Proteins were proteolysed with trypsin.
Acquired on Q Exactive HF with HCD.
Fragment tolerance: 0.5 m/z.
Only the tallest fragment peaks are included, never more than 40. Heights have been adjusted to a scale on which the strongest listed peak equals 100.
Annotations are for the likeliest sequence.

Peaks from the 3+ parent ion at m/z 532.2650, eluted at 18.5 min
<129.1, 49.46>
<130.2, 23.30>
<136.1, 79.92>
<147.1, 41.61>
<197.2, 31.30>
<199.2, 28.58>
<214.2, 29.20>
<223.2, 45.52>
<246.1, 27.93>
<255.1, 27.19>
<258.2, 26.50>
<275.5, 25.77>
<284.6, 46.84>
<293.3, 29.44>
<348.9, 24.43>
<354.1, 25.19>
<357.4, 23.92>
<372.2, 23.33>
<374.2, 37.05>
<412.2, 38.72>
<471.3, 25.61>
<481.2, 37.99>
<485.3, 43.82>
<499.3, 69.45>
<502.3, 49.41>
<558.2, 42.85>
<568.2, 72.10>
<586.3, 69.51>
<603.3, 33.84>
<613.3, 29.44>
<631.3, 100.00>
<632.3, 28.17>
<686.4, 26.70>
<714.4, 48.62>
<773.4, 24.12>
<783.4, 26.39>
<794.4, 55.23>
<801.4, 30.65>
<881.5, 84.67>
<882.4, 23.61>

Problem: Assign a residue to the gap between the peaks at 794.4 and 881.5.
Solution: The step is 87.1; serine (S) has residue mass 87.0 and matches it.

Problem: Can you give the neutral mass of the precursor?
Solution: Multiplying (m/z − 1.00728) by 3 gives a neutral mass of 1593.773 Da.

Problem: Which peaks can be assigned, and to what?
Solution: 147.1 y1 | 374.2 y3 | 502.3 y4 | 631.3 y5 | 794.4 y6 | 881.5 y7 | 214.2 b2 | 412.2 b4 | 499.3 b5 | 586.3 b6 | 714.4 b7 | 801.4 b8 | 129.1 y1-18 | 613.3 y5-18 | 481.2 b5-18 | 348.9 b7-18(2+) | 783.4 b8-18 | 471.3 a5 | 136.1 immonium Y | 632.3 y5 M+1 | 882.4 y7 M+1

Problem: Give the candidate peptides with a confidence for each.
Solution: GRPTSSQSYEQNIK
Match confidence: 0.99